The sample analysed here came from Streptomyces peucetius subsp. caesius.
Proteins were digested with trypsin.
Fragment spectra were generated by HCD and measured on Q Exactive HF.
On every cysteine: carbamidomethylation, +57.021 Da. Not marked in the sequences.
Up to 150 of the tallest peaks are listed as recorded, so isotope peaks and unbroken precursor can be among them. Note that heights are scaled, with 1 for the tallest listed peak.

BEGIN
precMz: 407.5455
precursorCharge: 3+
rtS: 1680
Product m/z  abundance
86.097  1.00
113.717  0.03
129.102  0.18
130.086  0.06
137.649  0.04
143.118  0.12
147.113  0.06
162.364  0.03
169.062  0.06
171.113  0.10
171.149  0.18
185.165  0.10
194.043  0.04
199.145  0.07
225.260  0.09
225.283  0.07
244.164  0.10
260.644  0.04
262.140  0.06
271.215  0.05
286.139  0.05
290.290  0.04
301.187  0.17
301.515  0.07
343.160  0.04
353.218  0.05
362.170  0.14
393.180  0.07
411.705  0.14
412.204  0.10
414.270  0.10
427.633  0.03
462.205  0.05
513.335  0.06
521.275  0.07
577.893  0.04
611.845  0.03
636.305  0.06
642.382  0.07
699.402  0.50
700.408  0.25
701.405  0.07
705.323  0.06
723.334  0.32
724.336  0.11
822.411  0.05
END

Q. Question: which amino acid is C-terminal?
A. Lysine, K.

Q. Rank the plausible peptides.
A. EGLVVSDKMDK
Estimated confidence: 99%

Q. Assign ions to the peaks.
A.
ion	m/z
immonium L/I	86.097
y(1)-H2O	129.102
y(1)-NH3	130.086
y(1)	147.113
b(2)-H2O	169.062
internal-VV-CO	171.149
internal-VV	199.145
y(2)	262.140
y(6)++	362.170
y(3)	393.180
y(7)++	411.705
y(7)++ M+1	412.204
internal-SDKM	462.205
y(4)	521.275
y(5)	636.305
y(6)-H2O	705.323
y(6)	723.334
y(6) M+1	724.336
Likely also present: IGEVIGPK (2+, m/z 406.75): b(2) 171.113, y(2) 244.164, y(3) 301.187, y(4) 414.270, y(6) 642.382, y(7) 699.402